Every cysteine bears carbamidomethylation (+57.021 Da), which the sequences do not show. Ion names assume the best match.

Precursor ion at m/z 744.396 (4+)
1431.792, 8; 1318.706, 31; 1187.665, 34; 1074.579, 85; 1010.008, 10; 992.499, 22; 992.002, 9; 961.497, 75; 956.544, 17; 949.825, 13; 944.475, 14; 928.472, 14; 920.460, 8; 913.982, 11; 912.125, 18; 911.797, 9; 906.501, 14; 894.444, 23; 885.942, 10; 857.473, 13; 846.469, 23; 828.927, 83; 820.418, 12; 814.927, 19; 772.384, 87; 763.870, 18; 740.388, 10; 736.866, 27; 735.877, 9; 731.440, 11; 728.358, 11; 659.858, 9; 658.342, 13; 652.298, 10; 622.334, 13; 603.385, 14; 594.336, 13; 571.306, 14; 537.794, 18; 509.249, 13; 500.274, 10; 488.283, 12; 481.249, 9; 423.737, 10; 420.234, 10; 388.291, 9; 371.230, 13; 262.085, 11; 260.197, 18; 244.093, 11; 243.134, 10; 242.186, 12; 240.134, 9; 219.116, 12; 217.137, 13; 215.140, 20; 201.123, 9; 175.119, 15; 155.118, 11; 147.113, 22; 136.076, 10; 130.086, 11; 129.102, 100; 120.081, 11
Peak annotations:
147.113 → y1 +K
260.197 → y2 +L
388.291 → y3 +K
603.385 → y5 +TN
731.440 → y6 +Q
846.469 → y7 +D
423.737 → y7 2+
961.497 → y8 +D
481.249 → y8 2+
1074.579 → y9 +L
537.794 → y9 2+
1187.665 → y10 +I
594.336 → y10 2+
1318.706 → y11 +M
659.858 → y11 2+
1431.792 → y12 +L
1010.008 → y18 2+
911.797 → y25 3+
242.186 → b2 +KI
371.230 → b3 +E
500.274 → b4 +E
571.306 → b5 +A
658.342 → b6 +S
857.473 → b8 +KA
956.544 → b9 +V
736.866 → b14 2+
772.384 → b15 2+ +A
828.927 → b16 2+ +L
894.444 → b17 2+ +M
129.102 → y1-H2O
130.086 → y1-NH3
944.475 → y8-NH3
420.234 → b8-H2O 2+
728.358 → b14-NH3 2+
763.870 → b15-NH3 2+
820.418 → b16-NH3 2+
885.942 → b17-NH3 2+
215.140 → int. IE-CO
243.134 → int. IE
244.093 → int. EN
912.125 → y25 3+ 13C
Top candidate: KIEEASKAVENGSEALMILDDQTNKLK - good
Mods: none
Cleavages seen: 19 of 26
Organism: Homo sapiens
Precursor neutral mass: 2973.555 Da
Residues the ladder does not order: K1-I2, K7-A8, E10-E14, T23-N24

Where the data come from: The biological material was derived from Homo sapiens. The sample: clinical group: histologically normal; time: fetal; material: liver; extract: basic reversed-phase peptide fractionation; method: basic reversed-phase fractionation, LTQ Orbitrap Elite; fraction: 11. Protein digestion was performed with trypsin. MS2 fragmentation method: HCD.